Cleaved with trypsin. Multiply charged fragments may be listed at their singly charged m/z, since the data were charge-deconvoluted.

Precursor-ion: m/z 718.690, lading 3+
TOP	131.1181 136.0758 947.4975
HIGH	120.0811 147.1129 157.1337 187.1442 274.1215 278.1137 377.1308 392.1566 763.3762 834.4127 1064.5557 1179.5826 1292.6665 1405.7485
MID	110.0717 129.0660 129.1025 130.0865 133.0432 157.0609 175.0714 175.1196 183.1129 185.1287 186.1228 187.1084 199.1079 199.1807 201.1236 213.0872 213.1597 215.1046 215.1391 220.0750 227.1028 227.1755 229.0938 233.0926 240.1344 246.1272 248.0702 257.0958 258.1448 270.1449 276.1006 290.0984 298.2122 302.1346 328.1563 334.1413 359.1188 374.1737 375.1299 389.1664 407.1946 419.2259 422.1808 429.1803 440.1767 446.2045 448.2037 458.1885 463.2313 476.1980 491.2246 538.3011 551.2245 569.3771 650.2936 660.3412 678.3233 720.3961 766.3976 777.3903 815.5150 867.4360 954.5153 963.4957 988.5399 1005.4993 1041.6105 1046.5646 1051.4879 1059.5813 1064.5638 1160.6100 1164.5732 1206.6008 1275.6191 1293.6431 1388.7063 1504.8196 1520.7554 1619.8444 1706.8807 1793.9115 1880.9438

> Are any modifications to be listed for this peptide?
Yes. The peptide carries the following: carbamidomethylation on C2.

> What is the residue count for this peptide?
It has 19 residues.

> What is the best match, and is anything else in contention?
* LC[+57.0215]SSSDVLLDTFRPGVMEK, probability 0.99

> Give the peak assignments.
120.0811: Imm-F | 129.1025: y(1)-H2O | 130.0865: y(1)-NH3 | 133.0432: Imm-C(cam) | 147.1129: y(1) | 246.1272: a(2) | 258.1448: y(2)-H2O | 274.1215: b(2) | 290.0984: SSD internal | 302.1346: SDV internal | 377.1308: SSSD internal | 389.1664: SSDV internal | 407.1946: y(3) | 660.3412: y(6) | 1064.5557: y(9) | 1179.5826: y(10) | 1292.6665: y(11) | 1405.7485: y(12) | 1504.8196: y(13) | 1619.8444: y(14) | 1706.8807: y(15) | 1793.9115: y(16) | 1880.9438: y(17)

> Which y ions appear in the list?
y1, y3, y6, y9, y10, y11, y12, y13, y14, y15, y16 and y17.